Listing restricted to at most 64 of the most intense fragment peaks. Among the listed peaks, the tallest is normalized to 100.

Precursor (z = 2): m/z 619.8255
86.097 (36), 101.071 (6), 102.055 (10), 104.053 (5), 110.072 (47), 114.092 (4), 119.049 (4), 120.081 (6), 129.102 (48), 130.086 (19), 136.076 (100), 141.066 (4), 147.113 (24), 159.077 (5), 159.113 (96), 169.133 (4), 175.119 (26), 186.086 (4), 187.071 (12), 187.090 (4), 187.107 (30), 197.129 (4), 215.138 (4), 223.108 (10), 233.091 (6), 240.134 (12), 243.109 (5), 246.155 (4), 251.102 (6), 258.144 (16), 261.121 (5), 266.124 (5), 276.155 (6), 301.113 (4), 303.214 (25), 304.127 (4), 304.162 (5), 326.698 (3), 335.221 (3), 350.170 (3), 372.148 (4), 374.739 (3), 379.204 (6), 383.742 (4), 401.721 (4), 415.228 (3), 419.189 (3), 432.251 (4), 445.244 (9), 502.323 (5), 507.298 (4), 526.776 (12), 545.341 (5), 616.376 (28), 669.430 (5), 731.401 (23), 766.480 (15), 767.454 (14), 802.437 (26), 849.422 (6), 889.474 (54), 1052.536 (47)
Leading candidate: SVYSADAIEKR
Posterior probability: 99%
Next best: none in contention
Formula: C53H87N15O19 | Theoretical neutral mass: 1237.6303 Da | Matched intensity: 68% | Bond coverage: 9 of 10 | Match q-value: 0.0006 | Residues whose order the peaks leave open: S1-V2
Fragment annotation:
| m/z | ion |
|---|---|
| 86.097 | Imm-L/I |
| 102.055 | Imm-E |
| 136.076 | Imm-Y |
| 141.066 | SA-H2O internal |
| 159.077 | SA internal |
| 159.113 | a_2+ |
| 175.119 | y_1+ |
| 187.071 | AD internal |
| 187.107 | b_2+ |
| 223.108 | YS-CO internal |
| 233.091 | YS-H2O internal |
| 240.134 | EK-H2O internal |
| 251.102 | YS internal |
| 258.144 | EK internal |
| 303.214 | y_2+ |
| 350.170 | b_3+ |
| 401.721 | y_7++ |
| 415.228 | y_3-NH3+ |
| 419.189 | b_4-H2O+ |
| 432.251 | y_3+ |
| 445.244 | y_8++ |
| 526.776 | y_9++ |
| 545.341 | y_4+ |
| 616.376 | y_5+ |
| 731.401 | y_6+ |
| 802.437 | y_7+ |
| 889.474 | y_8+ |
| 1052.536 | y_9+ |

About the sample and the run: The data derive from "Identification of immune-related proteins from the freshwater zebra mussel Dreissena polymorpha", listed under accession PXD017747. Source organism: Dreissena polymorpha. The digest was prepared with trypsin. Note that the instrument was Q Exactive HF.